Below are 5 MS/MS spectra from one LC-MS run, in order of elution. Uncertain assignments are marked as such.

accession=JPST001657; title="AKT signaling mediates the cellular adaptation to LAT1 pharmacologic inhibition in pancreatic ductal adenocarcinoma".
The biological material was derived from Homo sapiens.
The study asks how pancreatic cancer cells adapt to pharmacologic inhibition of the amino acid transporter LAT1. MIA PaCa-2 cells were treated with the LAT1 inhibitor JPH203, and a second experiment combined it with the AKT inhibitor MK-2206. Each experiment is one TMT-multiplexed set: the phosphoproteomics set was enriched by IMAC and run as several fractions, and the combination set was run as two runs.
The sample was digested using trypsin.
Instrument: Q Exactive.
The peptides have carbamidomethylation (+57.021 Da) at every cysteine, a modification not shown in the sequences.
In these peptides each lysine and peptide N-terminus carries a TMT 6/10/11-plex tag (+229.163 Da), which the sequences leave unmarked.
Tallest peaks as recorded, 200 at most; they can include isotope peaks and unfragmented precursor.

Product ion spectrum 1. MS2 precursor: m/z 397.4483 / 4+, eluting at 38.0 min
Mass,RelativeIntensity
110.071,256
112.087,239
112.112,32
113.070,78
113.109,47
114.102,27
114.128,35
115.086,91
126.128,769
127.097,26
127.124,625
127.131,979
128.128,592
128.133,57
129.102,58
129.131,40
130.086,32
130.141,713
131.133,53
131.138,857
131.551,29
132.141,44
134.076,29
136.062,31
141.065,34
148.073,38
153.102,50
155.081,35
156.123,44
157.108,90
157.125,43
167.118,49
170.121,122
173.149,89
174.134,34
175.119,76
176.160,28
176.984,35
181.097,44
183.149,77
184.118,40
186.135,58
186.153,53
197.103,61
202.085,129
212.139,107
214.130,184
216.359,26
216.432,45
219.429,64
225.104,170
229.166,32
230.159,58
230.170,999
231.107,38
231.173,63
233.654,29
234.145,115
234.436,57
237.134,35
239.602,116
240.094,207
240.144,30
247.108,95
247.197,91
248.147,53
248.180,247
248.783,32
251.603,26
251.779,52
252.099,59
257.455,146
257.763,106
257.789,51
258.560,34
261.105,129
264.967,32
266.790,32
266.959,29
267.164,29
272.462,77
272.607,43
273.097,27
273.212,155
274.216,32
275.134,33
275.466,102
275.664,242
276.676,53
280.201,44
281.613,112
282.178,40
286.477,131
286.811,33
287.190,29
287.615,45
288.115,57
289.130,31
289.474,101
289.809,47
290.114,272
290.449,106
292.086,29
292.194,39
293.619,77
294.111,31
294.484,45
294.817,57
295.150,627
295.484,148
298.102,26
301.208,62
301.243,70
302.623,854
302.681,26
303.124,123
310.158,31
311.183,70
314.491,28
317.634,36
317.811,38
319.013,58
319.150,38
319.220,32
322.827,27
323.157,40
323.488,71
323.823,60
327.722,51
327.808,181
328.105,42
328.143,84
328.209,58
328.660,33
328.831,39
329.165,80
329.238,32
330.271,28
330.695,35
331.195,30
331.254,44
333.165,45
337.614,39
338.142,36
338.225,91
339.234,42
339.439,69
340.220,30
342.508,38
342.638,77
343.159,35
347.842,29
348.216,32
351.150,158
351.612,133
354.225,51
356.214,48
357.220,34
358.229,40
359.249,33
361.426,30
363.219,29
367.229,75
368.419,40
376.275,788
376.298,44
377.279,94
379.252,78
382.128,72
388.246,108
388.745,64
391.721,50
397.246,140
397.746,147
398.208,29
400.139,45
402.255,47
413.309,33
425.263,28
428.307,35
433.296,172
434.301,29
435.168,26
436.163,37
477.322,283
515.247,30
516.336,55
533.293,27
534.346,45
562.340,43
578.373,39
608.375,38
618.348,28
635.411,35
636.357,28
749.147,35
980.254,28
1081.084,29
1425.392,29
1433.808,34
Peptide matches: no reliable match

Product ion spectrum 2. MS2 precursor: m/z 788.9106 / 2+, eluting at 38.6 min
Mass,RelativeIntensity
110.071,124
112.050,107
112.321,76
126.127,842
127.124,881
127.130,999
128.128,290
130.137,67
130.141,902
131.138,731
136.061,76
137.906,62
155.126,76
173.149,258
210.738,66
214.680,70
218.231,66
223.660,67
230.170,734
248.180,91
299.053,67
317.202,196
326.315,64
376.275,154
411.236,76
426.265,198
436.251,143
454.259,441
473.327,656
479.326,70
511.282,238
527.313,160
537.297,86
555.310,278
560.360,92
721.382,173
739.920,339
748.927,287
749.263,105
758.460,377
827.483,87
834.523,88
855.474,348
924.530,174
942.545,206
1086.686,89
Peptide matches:
- SHTPS(+79.97)PTSPK (prob. 98%)
Modifications: phosphorylation on S5
From protein: Adenylyl cyclase-associated protein 2 (CAP2, P40123)
Position in protein: 305-314
Peak assignments: y1 = 376.275, y2 = 473.327, y3 = 560.360, y5 = 758.460, b1 = 317.202, b2 = 454.259, b3 = 555.310, y6-H3PO4 = 827.483, y7-H3PO4 = 924.530, b2-H2O = 436.251, b3-H2O = 537.297, b5-H3PO4 = 721.382, a2 = 426.265, a3 = 527.313, precursor-H3PO4²⁺ = 739.920, imm. H = 110.071, whole tag = 230.170, reporter = 126.127, reporter = 127.124, reporter = 127.130, reporter = 128.128, reporter = 130.137, reporter = 130.141, reporter = 131.138

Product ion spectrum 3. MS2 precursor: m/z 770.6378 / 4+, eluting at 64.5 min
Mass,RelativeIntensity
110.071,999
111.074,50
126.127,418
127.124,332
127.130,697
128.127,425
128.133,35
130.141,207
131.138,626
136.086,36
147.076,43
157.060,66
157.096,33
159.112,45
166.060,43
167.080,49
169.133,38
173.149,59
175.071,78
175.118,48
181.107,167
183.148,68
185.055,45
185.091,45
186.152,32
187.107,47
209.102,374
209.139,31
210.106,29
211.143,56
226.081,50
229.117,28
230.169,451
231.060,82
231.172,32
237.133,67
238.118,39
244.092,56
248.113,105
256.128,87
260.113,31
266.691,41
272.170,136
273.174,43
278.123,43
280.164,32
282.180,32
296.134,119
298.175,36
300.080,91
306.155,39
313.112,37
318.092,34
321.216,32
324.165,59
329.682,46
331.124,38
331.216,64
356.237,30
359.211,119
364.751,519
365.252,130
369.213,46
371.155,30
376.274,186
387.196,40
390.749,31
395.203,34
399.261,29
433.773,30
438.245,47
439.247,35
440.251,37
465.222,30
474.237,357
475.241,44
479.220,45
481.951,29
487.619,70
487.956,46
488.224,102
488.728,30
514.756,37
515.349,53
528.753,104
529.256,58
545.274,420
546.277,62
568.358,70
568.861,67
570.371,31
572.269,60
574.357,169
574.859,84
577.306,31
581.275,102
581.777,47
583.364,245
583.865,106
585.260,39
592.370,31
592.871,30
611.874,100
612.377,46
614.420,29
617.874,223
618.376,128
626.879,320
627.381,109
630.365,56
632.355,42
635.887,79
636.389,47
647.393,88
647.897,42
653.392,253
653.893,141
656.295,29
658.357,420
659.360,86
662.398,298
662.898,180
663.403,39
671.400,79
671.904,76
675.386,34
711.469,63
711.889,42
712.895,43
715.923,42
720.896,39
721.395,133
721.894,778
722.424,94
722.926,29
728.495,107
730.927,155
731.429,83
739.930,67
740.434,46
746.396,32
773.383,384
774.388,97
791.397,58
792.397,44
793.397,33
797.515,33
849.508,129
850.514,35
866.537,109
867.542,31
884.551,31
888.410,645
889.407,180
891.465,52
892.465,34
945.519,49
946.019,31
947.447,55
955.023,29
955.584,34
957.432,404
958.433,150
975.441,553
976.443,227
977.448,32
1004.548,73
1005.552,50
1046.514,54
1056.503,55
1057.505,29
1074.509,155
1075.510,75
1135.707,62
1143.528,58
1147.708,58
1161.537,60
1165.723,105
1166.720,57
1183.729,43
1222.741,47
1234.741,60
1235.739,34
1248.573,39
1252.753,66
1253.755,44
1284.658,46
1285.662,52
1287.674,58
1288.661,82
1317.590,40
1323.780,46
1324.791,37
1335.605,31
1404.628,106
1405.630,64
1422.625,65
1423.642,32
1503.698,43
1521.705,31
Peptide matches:
- EDALDDSVSSSSVHAS(+79.97)PLASSPVRK (prob. 55%)
- EDALDDSVSSSSVHASPLASS(+79.97)PVRK (prob. 30%)
- EDALDDSVSSSSVHASPLAS(+79.97)SPVRK (prob. 15%)
Localization is not certain.
Peak assignments (first sequence): y1 = 376.274, y2²⁺ = 266.691, y4 = 728.495, y4²⁺ = 364.751, y9 = 1183.729, y9²⁺ = 592.370, b1 = 359.211, b2 = 474.237, b3 = 545.274, b4 = 658.357, b5 = 773.383, b6 = 888.410, b7 = 975.441, b8 = 1074.509, b9 = 1161.537, b10 = 1248.573, b11 = 1335.605, b12 = 1422.625, b13 = 1521.705, y2-NH3 = 515.349, y3-NH3 = 614.420, y4-NH3 = 711.469, y4-NH3²⁺ = 356.237, y5-H2O = 797.515, y5-H2O²⁺ = 399.261, y6-H2O = 884.551, y7-H2O = 955.584, y9-H2O = 1165.723, y9-H2O²⁺ = 583.364, y10-H3PO4 = 1252.753, y10-H3PO4²⁺ = 626.879, y11-H3PO4 = 1323.780, y11-H3PO4²⁺ = 662.398, y12-H3PO4²⁺ = 730.927, b7-H2O = 957.432, b8-H2O = 1056.503, b9-H2O = 1143.528, b11-H2O = 1317.590, b12-H2O = 1404.628, b13-H2O = 1503.698, a1 = 331.216, a4 = 630.365, a7 = 947.447, a8 = 1046.514, internal-SS-CO = 147.076, internal-SS-H2O = 157.060, internal-SP-CO = 157.096, internal-SV-CO = 159.112, internal-SP-H2O = 167.080, internal-SS = 175.071, internal-HA-CO = 181.107, internal-PL-CO = 183.148, internal-SP = 185.091, internal-SV = 187.107, internal-HA = 209.102, internal-VH-CO = 209.139, internal-PL = 211.143, internal-LD = 229.117, internal-DD = 231.060, internal-VH = 237.133, internal-PLA = 282.180, internal-DDS-H2O = 300.080, internal-SVH-H2O = 306.155, internal-DDS = 318.092, internal-SVH = 324.165, internal-PLAS = 369.213, internal-SVHA = 395.203, imm. H = 110.071, whole tag = 230.169, reporter = 126.127, reporter = 127.124, reporter = 127.130, reporter = 128.127, reporter = 128.133, reporter = 130.141, reporter = 131.138, imm. H+i = 111.074, internal-HA+i = 210.106, whole tag+i = 231.172, y4²⁺+i = 365.252, b2+i = 475.241, b3+i = 546.277, y9-H2O²⁺+i = 583.865, y9²⁺+i = 592.871, y10-H3PO4²⁺+i = 627.381, b4+i = 659.360, y11-H3PO4²⁺+i = 662.898, y11-H3PO4²⁺+2i = 663.403, y12-H3PO4²⁺+i = 731.429, b5+i = 774.388, b6+i = 889.407, b7-H2O+i = 958.433, b7+i = 976.443, b7+2i = 977.448, b8-H2O+i = 1057.505, b8+i = 1075.510, y9-H2O+i = 1166.720, y10-H3PO4+i = 1253.755, y11-H3PO4+i = 1324.791, b12-H2O+i = 1405.630

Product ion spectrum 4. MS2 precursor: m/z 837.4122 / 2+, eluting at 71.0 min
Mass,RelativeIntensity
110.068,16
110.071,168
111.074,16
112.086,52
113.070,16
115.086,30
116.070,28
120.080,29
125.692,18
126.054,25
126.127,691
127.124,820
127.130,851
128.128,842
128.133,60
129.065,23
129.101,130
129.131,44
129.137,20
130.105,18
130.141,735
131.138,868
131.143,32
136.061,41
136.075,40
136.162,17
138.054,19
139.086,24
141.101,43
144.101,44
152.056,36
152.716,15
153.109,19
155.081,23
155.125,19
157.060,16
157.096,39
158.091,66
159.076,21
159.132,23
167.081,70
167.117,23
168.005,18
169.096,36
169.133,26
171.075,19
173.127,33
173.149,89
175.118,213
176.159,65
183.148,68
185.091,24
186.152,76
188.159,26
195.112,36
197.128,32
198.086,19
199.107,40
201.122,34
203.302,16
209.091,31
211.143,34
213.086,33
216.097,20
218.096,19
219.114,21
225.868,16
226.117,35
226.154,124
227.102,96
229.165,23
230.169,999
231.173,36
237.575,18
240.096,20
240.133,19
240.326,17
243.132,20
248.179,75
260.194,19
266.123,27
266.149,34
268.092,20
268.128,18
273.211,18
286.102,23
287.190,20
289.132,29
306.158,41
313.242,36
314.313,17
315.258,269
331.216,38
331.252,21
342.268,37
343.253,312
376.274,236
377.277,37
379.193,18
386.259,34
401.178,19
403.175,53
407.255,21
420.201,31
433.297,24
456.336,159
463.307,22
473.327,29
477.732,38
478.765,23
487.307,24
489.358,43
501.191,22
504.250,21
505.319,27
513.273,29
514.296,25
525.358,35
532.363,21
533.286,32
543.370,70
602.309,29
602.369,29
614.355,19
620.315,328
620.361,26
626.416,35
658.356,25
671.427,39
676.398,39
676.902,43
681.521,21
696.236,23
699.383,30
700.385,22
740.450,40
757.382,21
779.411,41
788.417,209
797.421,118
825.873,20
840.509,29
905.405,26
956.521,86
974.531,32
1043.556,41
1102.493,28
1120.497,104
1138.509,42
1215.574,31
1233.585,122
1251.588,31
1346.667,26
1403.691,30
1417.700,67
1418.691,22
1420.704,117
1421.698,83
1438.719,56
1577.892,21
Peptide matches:
- ILSQS(+79.97)TDSLNMR (prob. 75%)
- ILSQST(+79.97)DSLNMR (prob. 20%)
Localization is not certain.
From protein: Rho guanine nucleotide exchange factor 2 (ARHGEF2, Q92974)
Position in protein: 170-181
Peak assignments (first sequence): y1 = 175.118, y2 = 306.158, y3 = 420.201, y4 = 533.286, y5 = 620.315, b1 = 343.253, b2 = 456.336, b3 = 543.370, b4 = 671.427, y1-NH3 = 158.091, y2-NH3 = 289.132, y3-NH3 = 403.175, y5-H2O = 602.309, y8-H3PO4 = 905.405, y10-H3PO4 = 1120.497, y11-H3PO4 = 1233.585, b3-H2O = 525.358, b5-H3PO4 = 740.450, b7-H3PO4 = 956.521, b8-H3PO4 = 1043.556, a1 = 315.258, precursor-H3PO4²⁺ = 788.417, imm. R-NH3 = 112.086, whole tag = 230.169, reporter = 126.127, reporter = 127.124, reporter = 127.130, reporter = 128.128, reporter = 128.133, reporter = 129.131, reporter = 129.137, reporter = 130.141, reporter = 131.138, reporter = 131.143, whole tag+i = 231.173

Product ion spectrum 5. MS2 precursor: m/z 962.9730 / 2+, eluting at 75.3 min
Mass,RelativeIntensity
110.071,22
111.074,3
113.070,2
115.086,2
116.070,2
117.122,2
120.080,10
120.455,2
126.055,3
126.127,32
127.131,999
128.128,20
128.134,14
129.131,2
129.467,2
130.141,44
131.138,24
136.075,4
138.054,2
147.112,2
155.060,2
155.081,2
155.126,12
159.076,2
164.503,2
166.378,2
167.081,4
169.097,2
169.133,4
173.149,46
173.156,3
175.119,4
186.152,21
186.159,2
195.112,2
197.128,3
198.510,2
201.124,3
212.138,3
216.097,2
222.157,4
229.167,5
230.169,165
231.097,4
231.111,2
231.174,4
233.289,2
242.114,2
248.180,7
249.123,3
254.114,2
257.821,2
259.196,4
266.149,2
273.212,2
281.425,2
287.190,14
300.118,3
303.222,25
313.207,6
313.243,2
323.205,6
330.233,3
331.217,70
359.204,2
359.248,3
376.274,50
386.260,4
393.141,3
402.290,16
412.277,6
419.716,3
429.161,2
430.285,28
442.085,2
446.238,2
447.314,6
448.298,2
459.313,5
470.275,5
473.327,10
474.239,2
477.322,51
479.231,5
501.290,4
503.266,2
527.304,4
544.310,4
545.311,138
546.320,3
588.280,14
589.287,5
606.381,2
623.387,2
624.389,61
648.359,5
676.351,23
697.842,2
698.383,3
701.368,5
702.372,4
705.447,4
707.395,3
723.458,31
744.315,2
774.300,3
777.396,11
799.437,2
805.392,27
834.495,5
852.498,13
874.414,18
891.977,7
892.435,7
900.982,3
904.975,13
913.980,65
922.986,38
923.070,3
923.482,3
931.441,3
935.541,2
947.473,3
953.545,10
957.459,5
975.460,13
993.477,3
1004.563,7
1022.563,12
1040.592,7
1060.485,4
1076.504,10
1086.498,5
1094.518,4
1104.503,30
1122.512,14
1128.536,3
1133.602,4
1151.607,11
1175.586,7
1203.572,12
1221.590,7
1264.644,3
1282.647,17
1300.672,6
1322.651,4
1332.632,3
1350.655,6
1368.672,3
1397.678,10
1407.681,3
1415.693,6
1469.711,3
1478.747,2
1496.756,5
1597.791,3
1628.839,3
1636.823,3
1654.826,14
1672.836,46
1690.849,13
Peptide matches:
- TVDMES(+79.97)TEVFTK (prob. 85%)
- TVDMEST(+79.97)EVFTK (prob. 10%)
Localization is not certain.
Modifications: phosphorylation on S6
From protein: Alpha-S2-casein (CSN1S2, P02663)
Position in protein: 153-164
Peak assignments (first sequence): y1 = 376.274, y2 = 477.322, y3 = 624.389, y4 = 723.458, y5 = 852.498, y6 = 953.545, b1 = 331.217, b2 = 430.285, b3 = 545.311, b4 = 676.351, b5 = 805.392, y1-NH3 = 359.248, y2-H2O = 459.313, y3-H2O = 606.381, y4-H2O = 705.447, y5-H2O = 834.495, y6-H2O = 935.541, y7-H3PO4 = 1022.563, y8-H3PO4 = 1151.607, y9-H3PO4 = 1282.647, y10-H3PO4 = 1397.678, y11-H3PO4 = 1496.756, b2-H2O = 412.277, b3-H2O = 527.304, b6-H3PO4 = 874.414, b7-H3PO4 = 975.460, b8-H3PO4 = 1104.503, b9-H3PO4 = 1203.572, a1 = 303.222, a2 = 402.290, a4 = 648.359, a5 = 777.396, precursor-H3PO4²⁺ = 913.980, internal-TE = 231.097, internal-FT-H2O = 231.111, internal-FT = 249.123, imm. F = 120.080, whole tag = 230.169, reporter = 126.127, reporter = 127.131, reporter = 128.128, reporter = 128.134, reporter = 129.131, reporter = 130.141, reporter = 131.138, whole tag+i = 231.174, b3+i = 546.320